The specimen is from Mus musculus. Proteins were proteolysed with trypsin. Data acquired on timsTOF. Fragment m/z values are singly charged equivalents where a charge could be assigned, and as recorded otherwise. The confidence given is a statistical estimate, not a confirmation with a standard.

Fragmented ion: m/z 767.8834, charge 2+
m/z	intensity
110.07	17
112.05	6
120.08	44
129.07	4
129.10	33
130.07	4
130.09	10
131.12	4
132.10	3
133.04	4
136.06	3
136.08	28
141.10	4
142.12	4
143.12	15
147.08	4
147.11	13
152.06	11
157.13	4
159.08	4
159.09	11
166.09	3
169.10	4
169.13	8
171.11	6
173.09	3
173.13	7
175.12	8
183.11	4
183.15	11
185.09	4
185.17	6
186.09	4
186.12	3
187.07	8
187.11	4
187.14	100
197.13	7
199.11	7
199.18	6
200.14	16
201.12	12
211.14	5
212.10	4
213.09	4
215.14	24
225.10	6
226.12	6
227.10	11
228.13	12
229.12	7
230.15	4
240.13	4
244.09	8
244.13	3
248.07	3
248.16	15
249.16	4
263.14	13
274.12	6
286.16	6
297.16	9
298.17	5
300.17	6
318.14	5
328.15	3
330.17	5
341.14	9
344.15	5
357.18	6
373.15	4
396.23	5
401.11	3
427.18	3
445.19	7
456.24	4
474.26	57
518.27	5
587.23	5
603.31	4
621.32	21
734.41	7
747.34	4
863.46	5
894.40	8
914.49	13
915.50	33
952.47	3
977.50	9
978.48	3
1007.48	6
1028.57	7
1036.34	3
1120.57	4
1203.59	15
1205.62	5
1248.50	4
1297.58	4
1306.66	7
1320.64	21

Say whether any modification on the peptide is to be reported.
None to report.

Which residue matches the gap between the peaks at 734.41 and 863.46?
gap=129.05; residue=glutamate (E); residue mass=129.04

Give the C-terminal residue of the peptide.
Residue: lysine (K).

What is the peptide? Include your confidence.
TIDDLNEIFPETK - 99%

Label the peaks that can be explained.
{"imm F": 120.08, "y1-H2O+": 129.10, "y1-NH3+": 130.09, "y1+": 147.11, "a2+": 187.14, "b2-H2O+": 197.13, "b2+": 215.14, "y2-H2O+": 230.15, "y2+": 248.16, "int. PET": 328.15, "b3+": 330.17, "int. IDD": 344.15, "int. LNE": 357.18, "b4-H2O+": 427.18, "b4+": 445.19, "y4-H2O+": 456.24, "y4+": 474.26, "y10++": 603.31, "y5+": 621.32, "y6+": 734.41, "y7+": 863.46, "y8+": 977.50, "y10+": 1205.62, "y11+": 1320.64}

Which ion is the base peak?
Peak m/z 187.14 -> a2+: the first 2 residues (TI), charge 1+, minus CO.

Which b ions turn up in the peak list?
b2, b3 and b4.

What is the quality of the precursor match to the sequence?
m/z (calc) = 767.8854; error = -2.6 ppm.